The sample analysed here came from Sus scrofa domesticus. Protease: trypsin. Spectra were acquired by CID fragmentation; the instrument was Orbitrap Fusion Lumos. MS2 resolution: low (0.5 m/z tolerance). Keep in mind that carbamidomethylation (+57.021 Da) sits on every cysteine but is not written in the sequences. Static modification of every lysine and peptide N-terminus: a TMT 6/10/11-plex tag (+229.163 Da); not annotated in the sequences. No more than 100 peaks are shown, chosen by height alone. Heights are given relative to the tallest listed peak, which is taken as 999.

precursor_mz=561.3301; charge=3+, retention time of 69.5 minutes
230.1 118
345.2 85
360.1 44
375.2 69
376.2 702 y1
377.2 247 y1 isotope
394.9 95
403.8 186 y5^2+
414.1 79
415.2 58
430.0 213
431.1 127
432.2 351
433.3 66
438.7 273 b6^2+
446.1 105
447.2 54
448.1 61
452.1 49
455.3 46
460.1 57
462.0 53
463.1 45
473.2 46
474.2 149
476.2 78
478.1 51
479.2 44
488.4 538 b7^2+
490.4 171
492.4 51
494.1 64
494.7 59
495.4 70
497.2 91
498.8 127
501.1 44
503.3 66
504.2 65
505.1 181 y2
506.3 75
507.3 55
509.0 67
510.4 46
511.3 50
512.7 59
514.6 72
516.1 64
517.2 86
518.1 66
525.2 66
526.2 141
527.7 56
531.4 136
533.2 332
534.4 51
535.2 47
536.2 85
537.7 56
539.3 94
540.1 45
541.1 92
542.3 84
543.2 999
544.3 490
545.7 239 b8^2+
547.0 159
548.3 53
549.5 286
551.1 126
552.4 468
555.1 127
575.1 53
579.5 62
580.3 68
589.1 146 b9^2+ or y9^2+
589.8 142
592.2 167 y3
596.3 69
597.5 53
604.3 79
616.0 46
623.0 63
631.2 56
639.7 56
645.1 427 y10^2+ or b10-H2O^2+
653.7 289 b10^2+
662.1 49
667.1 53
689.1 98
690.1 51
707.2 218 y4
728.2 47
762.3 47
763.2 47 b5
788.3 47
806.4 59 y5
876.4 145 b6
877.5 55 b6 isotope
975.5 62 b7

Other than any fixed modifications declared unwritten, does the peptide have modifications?
None.

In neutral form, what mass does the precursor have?
1680.968 Da, where the mass equals 3 times (m/z − 1.00728).

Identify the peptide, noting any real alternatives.
YILGSIVDSEK, 0.99

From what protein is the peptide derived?
Rho guanine nucleotide exchange factor 10 (ARHGEF10, A0A4X1VSX2), residues 420 to 430 (not unique: other genes encoding it, 35).

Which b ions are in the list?
b5, b6, b7, b8 and b10.

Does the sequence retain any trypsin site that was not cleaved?
No, none.

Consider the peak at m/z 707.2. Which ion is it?
You are looking at y4 at m/z 707.2, which corresponds to the last 4 residues (DSEK), charge 1+.